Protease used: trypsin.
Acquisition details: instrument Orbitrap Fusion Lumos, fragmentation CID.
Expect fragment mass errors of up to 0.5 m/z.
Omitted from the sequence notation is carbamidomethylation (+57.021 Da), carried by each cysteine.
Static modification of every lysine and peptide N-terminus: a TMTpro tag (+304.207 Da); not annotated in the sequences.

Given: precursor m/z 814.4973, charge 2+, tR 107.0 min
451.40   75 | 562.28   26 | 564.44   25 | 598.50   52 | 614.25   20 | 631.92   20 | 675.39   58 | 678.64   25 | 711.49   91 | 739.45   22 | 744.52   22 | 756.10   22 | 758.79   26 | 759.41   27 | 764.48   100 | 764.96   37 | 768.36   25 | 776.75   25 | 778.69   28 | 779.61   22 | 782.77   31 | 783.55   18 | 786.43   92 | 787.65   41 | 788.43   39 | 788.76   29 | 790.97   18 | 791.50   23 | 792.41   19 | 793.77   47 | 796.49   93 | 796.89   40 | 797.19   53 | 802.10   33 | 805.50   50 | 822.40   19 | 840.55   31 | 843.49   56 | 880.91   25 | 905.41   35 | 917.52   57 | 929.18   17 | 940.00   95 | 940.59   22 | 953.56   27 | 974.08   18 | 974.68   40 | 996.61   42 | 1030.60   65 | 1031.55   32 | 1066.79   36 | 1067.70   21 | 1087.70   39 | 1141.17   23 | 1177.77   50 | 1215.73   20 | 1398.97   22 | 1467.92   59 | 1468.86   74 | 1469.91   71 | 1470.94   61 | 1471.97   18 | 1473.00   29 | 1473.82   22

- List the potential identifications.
  QELLELFK - 0.99

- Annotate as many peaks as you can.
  {"y(3)": 711.49, "y(1)": 451.40, "b(6)": 1030.60, "b(3)": 675.39, "b(5)": 917.52, "y(2) or y(7)(2+)": 598.50, "parent-H2O(2+)": 805.50, "b(7)": 1177.77, "y(6)": 1066.79, "b(6) M+1": 1031.55, "y(4)": 840.55, "y(5)": 953.56, "b(2)": 562.28, "y(6) M+1": 1067.70}